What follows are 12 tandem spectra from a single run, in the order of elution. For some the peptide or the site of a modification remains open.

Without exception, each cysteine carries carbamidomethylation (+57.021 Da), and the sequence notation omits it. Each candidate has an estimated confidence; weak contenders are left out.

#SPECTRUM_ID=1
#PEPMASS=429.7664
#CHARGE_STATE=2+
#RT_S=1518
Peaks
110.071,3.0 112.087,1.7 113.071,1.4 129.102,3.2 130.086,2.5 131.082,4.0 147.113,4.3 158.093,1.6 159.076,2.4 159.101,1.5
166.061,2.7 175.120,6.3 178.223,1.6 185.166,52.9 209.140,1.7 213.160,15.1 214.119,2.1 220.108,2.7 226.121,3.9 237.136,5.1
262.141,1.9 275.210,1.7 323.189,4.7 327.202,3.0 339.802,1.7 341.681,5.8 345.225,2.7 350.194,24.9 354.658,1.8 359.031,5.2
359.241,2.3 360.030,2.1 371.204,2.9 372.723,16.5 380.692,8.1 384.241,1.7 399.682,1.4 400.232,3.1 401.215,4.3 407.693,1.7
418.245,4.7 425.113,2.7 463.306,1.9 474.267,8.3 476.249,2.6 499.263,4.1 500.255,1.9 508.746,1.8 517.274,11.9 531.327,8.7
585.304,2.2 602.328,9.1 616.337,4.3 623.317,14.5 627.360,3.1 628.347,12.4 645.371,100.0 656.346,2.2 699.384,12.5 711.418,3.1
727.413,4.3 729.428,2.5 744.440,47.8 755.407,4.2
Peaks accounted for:
- imm(R-NH3), 112.087
- y1-H2O, 129.102
- y1-NH3, 130.086
- y1, 147.113
- a2, 185.166
- b2, 213.160
- int(VN), 214.119
- y2, 262.141
- y5++, 323.189
- b3, 327.202
- y6++, 372.723
- y3-H2O, 400.232
- y3-NH3, 401.215
- y3, 418.245
- int(NLRD), 499.263
- y4, 531.327
- y5-H2O, 627.360
- y5-NH3, 628.347
- y5, 645.371
- b6, 711.418
- y6-NH3, 727.413
- y6, 744.440
Top hit: IVNLRDK as its M+1 isotope
Estimated probability: 0.99
Formula: C37H68N12O11 | Measured neutral mass: 857.518 Da (M+1 peak)

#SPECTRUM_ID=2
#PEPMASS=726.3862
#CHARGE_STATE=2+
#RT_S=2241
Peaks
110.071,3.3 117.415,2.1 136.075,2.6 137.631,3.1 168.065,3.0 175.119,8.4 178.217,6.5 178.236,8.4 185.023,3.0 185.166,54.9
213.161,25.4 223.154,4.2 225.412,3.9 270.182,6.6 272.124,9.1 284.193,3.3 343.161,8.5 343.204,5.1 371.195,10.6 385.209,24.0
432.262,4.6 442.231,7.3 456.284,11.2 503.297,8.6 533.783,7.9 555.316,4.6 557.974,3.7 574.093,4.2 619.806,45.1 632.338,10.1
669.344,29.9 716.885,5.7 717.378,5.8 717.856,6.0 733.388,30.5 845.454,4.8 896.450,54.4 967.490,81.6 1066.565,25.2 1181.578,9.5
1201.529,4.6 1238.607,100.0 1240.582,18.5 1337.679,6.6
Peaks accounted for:
- imm(Y), 136.075
- y1, 175.119
- a2, 185.166
- b2, 213.161
- b3, 270.182
- int(VGD), 272.124
- int(GDVA), 343.161
- int(VGDV), 371.195
- b4, 385.209
- y3, 432.262
- y4, 503.297
- y9++, 533.783
- b6, 555.316
- y11++, 619.806
- y5, 632.338
- y12++, 669.344
- precursor-H2O++, 716.885
- precursor-NH3++, 717.378
- y6, 733.388
- y7, 896.450
- y8, 967.490
- y9, 1066.565
- y10, 1181.578
- y11, 1238.607
- y12, 1337.679
Top hit: IVGDVAYTEAKER as its M+1 isotope
Estimated probability: 0.99
Formula: C63H103N17O22 | Measured neutral mass: 1450.758 Da (M+1 peak)

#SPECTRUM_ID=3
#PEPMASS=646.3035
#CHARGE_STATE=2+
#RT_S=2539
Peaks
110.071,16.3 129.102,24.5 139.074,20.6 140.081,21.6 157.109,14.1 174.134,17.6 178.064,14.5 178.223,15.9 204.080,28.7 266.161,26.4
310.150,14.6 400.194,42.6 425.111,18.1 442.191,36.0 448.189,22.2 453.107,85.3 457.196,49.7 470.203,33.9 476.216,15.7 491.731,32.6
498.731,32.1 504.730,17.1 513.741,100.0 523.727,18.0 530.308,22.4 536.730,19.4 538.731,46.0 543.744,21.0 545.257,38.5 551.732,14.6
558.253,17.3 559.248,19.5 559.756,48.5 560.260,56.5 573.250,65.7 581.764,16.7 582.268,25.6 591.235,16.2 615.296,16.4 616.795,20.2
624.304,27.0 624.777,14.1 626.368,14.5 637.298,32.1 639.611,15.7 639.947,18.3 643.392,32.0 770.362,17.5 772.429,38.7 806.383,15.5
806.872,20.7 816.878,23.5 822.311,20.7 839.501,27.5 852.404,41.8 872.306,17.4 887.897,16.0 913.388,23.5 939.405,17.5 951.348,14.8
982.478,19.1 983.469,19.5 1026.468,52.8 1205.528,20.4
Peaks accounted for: no assignments
Top hit: no peptide assigned
Measured neutral mass: 1290.592 Da

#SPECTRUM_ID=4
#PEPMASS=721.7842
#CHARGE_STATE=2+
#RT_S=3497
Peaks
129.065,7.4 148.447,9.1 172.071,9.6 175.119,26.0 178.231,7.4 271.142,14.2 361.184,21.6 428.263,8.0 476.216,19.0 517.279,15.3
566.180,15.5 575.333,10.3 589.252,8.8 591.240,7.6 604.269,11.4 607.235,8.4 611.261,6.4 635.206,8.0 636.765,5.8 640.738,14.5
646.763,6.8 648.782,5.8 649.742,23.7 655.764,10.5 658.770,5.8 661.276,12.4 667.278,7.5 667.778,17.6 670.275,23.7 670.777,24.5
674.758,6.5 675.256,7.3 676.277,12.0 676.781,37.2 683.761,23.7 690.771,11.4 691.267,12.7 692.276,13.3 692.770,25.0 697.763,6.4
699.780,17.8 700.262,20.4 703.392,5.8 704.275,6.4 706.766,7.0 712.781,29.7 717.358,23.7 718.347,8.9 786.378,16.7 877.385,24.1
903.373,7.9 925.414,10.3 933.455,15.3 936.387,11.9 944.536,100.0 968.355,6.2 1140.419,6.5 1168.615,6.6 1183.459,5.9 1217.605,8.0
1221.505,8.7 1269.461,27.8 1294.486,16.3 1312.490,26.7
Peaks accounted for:
- b2, 172.071
- y1, 175.119
- b3, 271.142
- y3, 361.184
- y4, 476.216
- b5, 566.180
- y5, 604.269
- precursor-H2O++, 712.781
- y6, 717.358
- y7, 877.385
Top hit: GNVLECLQDGER plus an iron(III) ion in place of three protons (+52.911 Da), site not determined
Estimated probability: 0.90
Measured neutral mass: 1441.554 Da

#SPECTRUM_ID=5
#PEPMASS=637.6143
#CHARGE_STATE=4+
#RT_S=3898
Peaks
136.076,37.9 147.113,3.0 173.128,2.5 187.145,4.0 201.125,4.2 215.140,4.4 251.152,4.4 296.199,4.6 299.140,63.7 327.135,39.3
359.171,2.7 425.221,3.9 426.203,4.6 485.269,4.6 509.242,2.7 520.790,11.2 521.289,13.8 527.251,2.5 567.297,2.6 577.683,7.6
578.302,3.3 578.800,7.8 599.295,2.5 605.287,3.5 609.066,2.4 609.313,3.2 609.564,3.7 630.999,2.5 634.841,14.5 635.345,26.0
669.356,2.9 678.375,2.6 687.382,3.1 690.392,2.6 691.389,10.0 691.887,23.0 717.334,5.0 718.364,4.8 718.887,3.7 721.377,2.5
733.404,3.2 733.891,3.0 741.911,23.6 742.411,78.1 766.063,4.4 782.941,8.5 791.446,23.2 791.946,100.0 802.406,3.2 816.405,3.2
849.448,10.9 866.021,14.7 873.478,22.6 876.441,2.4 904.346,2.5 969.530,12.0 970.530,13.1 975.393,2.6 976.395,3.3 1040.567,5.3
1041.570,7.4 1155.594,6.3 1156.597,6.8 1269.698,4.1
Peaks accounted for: no assignments
Top hit: unidentified
Measured neutral mass: 2546.428 Da

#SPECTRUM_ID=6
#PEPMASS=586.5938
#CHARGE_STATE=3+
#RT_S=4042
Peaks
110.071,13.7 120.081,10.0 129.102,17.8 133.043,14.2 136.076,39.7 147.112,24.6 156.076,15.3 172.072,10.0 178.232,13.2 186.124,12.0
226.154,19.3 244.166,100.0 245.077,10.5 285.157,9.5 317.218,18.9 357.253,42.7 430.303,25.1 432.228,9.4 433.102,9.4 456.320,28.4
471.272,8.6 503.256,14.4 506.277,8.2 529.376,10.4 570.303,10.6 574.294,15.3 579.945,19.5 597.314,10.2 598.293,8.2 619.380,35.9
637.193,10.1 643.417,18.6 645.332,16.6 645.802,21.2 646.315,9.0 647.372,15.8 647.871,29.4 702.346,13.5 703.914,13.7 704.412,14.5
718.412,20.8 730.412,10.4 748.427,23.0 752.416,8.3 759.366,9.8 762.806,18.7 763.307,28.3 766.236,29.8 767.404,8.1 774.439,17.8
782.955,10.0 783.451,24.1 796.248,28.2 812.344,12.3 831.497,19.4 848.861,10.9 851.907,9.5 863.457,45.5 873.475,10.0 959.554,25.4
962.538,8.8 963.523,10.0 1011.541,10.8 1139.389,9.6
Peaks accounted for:
- imm(H), 110.071
- imm(F), 120.081
- y1-H2O, 129.102
- imm(Y), 136.076
- y1, 147.112
- y2-H2O, 226.154
- y2, 244.166
- y3, 357.253
- y7++, 432.228
- b3, 433.102
- y4, 456.320
- y5, 619.380
- y6-H2O, 730.412
- y6, 748.427
- b6, 796.248
- y7, 863.457
- y8, 962.538
- b9, 1139.389
Top hit: IEHSFEVDEYVLPK with an iron(III) ion in place of three protons (+52.911 Da); the site is not settled
Estimated probability: 0.90
Measured neutral mass: 1756.760 Da

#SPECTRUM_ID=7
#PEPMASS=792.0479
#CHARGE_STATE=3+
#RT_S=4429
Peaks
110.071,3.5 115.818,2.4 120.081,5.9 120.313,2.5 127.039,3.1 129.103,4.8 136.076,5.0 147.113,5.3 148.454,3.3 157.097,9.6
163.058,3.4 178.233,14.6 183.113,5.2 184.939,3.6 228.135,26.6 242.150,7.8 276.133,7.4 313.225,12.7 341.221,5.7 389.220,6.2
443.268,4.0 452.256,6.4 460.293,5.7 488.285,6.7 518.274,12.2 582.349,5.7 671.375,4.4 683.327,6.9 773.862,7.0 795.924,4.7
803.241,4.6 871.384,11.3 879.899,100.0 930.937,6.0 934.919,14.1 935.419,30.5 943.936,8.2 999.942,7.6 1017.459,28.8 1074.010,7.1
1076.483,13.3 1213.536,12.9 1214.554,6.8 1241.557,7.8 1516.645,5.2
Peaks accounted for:
- imm(H), 110.071
- imm(F), 120.081
- a2, 129.103
- y1, 147.113
- b2, 157.097
- b3, 228.135
- int(GAL), 242.150
- int(FQ), 276.133
- a4, 313.225
- b4, 341.221
- int(LFQ), 389.220
- a5, 460.293
- b5, 488.285
- y4, 518.274
- y15++, 773.862
- y17-NH3++, 871.384
- y17++, 879.899
- y18-H2O++, 934.919
- y18-NH3++, 935.419
- y18++, 943.936
- y19++, 1017.459
- y20++, 1074.010
- y11, 1076.483
- y12, 1213.536
Top hit: VGALFQPDSFVHGNSGAGN(+0.98)NWAK
Estimated probability: 0.65
Also possible: VGALFQPDSFVHGN(+0.98)SGAGNNWAK 0.20
Measured neutral mass: 2373.122 Da

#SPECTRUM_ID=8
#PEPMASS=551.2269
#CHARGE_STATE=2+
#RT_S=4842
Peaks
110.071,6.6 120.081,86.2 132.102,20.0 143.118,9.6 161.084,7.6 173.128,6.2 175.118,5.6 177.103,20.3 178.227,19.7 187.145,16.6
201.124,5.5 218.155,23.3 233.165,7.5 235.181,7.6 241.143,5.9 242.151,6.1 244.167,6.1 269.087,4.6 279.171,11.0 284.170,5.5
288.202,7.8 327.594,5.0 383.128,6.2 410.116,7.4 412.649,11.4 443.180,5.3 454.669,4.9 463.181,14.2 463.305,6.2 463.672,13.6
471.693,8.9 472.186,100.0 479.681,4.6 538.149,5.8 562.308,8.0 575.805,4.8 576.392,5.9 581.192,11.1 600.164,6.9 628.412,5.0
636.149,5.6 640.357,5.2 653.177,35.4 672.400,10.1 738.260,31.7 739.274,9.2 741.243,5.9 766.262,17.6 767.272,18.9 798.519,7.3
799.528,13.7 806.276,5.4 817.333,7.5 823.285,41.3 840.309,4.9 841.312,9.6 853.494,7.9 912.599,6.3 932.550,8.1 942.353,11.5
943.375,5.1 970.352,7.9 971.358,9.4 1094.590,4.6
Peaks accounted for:
- imm(F), 120.081
- y1, 132.102
- b2, 242.151
- y2, 279.171
- b4, 538.149
- b5-NH3, 636.149
- b5, 653.177
- b6, 766.262
- b7, 823.285
- a8, 942.353
- b8, 970.352
- b8 isotope, 971.358
Top hit: LQNEDLGFL, carrying an iron(III) ion in place of three protons (+52.911 Da) at an undetermined site
Estimated probability: 0.90
Measured neutral mass: 1100.439 Da

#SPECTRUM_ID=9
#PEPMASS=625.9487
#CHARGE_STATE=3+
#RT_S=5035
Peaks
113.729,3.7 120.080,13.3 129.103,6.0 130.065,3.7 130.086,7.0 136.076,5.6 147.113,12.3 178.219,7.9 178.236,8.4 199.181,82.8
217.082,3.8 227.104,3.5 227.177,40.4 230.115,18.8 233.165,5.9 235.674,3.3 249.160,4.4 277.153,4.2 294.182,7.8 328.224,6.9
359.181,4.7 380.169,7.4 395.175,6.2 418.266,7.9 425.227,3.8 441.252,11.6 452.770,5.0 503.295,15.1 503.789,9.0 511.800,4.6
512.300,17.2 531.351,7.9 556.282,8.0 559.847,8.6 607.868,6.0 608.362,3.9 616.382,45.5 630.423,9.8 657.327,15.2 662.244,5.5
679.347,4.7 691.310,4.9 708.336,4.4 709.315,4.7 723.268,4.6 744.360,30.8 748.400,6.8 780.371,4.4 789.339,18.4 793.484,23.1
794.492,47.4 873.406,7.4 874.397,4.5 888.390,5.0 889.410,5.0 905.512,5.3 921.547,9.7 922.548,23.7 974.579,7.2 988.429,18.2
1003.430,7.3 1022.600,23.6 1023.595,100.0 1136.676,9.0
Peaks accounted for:
- imm(F), 120.080
- y1-H2O, 129.103
- y1-NH3, 130.086
- y1, 147.113
- a2, 199.181
- b2, 227.177
- y2-NH3, 277.153
- y2, 294.182
- y3, 441.252
- y4, 556.282
- y5, 657.327
- y6, 744.360
- b7, 789.339
- y7, 873.406
- y8, 988.429
- b9, 1003.430
Top hit: ILPSVPEVDESTDFFK, carrying an iron(III) ion in place of three protons (+52.911 Da) at an undetermined site
Estimated probability: 0.90
Measured neutral mass: 1874.824 Da

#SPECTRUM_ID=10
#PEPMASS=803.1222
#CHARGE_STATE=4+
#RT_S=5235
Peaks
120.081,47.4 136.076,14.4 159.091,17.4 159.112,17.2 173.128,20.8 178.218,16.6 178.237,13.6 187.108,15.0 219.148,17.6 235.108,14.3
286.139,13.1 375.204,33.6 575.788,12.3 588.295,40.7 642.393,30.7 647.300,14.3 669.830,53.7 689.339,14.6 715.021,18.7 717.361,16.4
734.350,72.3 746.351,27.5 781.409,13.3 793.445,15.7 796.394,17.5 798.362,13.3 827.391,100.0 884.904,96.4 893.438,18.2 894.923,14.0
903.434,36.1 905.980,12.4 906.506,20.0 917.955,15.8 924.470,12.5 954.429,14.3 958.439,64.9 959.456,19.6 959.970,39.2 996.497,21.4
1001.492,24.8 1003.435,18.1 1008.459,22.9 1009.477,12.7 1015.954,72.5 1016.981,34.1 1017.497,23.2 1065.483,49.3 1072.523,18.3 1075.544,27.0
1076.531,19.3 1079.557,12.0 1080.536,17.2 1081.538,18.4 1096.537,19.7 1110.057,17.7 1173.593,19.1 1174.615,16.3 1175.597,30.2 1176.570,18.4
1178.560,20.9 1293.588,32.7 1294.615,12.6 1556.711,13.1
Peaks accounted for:
- imm(F), 120.081
- imm(Y), 136.076
- imm(W), 159.091
- int(DGL), 286.139
- y11++, 588.295
- b11++, 647.300
- y12++, 669.830
- b5, 689.339
- y13++, 734.350
- precursor-H2O++++, 798.362
- y14++, 827.391
- y15++, 884.904
- b7, 893.438
- y16++, 958.439
- b8, 1008.459
- y17++, 1015.954
- b9, 1065.483
- y11, 1175.597
- b10, 1178.560
- b11, 1293.588
Top hit: FLHQYGFDGLDFDWEYPGFRGSPSQDK as its M+1 isotope
Estimated probability: 0.90
Formula: C150H198N36O44 | Measured neutral mass: 3208.460 Da (M+1 peak)

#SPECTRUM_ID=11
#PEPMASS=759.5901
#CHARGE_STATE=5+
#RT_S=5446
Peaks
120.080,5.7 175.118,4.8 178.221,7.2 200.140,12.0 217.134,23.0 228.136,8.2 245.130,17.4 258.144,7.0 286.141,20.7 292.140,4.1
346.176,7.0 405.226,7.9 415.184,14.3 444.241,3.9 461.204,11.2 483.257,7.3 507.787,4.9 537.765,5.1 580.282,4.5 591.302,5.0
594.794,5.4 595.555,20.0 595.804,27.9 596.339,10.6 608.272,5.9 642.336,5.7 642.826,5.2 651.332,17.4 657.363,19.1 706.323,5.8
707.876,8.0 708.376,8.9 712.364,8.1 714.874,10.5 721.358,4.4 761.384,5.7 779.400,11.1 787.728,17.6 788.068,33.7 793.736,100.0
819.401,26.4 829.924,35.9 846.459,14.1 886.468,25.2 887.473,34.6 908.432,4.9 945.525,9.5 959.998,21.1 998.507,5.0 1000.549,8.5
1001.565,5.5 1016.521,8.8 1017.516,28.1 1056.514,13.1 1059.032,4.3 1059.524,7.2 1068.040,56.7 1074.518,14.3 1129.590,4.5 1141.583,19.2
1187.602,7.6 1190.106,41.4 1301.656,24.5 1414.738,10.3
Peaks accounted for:
- imm(F), 120.080
- y1, 175.118
- int(IN-CO), 200.140
- int(PF-CO), 217.134
- int(IN), 228.136
- int(PF), 245.130
- a3, 258.144
- b3, 286.141
- int(PGH), 292.140
- int(PFT), 346.176
- int(PGHI), 405.226
- b4, 415.184
- int(PFTD), 461.204
- int(PGTIN), 483.257
- y8++, 507.787
- b11++, 537.765
- y15+++, 591.302
- int(PGTINI), 596.339
- int(PFTDF), 608.272
- b13-NH3++, 642.826
- b13++, 651.332
- y11++, 657.363
- b7, 706.323
- b14++, 707.876
- b14++ isotope, 708.376
- y18+++, 712.364
- y12++, 714.874
- int(PFTDFL), 721.358
- y19+++, 761.384
- y13++, 779.400
- y20+++, 793.736
- b8, 819.401
- b16++, 829.924
- y7, 886.468
- y7 isotope, 887.473
- y16++, 959.998
- y17++, 1017.516
- b11-H2O, 1056.514
- b20-H2O++, 1059.032
- b20-NH3++, 1059.524
- b20++, 1068.040
- b11, 1074.518
- y19++, 1141.583
- b12, 1187.602
- y20++, 1190.106
- b13, 1301.656
- b14, 1414.738
Top hit: DGIEPGHIPGTINIPFTDFLTEDGLEKSPEEIRR as its M+1 isotope
Estimated probability: 0.99
Formula: C168H262N44O56 | Measured neutral mass: 3792.914 Da (M+1 peak)

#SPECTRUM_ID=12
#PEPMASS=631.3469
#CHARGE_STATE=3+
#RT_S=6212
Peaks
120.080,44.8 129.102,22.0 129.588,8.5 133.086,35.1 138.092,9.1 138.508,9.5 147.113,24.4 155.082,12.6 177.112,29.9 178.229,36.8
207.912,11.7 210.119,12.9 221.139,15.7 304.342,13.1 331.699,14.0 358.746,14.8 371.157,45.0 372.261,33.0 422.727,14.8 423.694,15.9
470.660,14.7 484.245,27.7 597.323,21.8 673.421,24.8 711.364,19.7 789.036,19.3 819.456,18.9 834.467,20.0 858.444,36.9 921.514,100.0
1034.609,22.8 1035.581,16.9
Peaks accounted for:
- imm(F), 120.080
- y1-H2O, 129.102
- y1, 147.113
- b2, 155.082
- b4, 371.157
- y3, 372.261
- b5, 484.245
- b6, 597.323
- b7, 711.364
- y7, 834.467
- b8, 858.444
- y8, 921.514
Top hit: (+26.02)-AGTDLLNFLSSFIDPKK
Estimated probability: 0.90
Measured neutral mass: 1891.019 Da

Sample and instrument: Enzyme used for proteolysis: trypsin. Fragment spectra were generated by HCD and measured on Orbitrap Fusion Lumos.